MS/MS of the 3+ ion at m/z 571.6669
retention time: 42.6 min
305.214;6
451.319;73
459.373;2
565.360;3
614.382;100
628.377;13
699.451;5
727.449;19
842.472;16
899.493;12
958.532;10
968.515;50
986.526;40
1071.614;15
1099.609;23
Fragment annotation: 305.214 tag ion, 451.319 y1, 614.382 y2, 628.377 b6, 699.451 a7, 727.449 b7, 842.472 b8, 899.493 b9, 958.532 a10, 968.515 b10-H2O, 986.526 b10, 1071.614 a11, 1099.609 b11
Peptide candidates: {"LRTTVGVDGSLYK(tmtpro)": "almost certain"}
Modified residues: a TMTpro tag on K13
Molecular formula: C70[13C]7H130N18[15N]2O23
Theoretical neutral mass: 1711.9793 Da
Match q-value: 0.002
Observed mass: 1711.979 Da
Residues the ladder does not order: L1-G6

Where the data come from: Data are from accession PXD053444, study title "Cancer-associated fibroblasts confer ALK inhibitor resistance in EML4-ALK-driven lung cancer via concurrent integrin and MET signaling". The sample material stems from Homo sapiens. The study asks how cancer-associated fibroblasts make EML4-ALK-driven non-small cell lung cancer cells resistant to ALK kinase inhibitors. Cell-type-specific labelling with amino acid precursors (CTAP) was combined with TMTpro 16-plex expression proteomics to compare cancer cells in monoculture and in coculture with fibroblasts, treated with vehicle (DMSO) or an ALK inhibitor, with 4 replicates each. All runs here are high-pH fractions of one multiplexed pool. Digestion: trypsin. The instrument used was Q Exactive.